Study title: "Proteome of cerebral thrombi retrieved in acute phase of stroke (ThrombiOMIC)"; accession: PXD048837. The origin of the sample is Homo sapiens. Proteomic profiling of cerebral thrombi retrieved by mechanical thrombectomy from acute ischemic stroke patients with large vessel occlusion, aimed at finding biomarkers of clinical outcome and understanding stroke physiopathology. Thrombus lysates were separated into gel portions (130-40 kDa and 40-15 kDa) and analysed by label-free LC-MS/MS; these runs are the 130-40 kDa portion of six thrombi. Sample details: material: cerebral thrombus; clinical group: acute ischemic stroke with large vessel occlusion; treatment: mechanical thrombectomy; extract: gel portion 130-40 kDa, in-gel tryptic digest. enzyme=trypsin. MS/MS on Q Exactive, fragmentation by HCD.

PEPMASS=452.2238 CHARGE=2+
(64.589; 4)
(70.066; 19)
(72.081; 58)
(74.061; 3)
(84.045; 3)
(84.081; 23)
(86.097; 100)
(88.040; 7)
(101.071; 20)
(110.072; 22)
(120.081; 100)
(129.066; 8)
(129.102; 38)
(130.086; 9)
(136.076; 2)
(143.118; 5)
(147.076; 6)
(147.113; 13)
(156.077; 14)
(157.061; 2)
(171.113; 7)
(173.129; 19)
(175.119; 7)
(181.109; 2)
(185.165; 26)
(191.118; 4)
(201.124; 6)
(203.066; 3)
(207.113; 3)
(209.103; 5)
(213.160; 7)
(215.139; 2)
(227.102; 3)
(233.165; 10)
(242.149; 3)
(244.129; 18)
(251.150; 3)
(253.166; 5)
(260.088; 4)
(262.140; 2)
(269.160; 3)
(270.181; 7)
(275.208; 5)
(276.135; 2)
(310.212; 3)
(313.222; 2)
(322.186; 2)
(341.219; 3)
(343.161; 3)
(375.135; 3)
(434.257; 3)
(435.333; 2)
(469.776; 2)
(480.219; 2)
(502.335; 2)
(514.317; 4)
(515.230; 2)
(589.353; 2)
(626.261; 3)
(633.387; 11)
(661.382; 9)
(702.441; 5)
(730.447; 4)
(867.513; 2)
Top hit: not identified
Measured neutral mass: 902.433 Da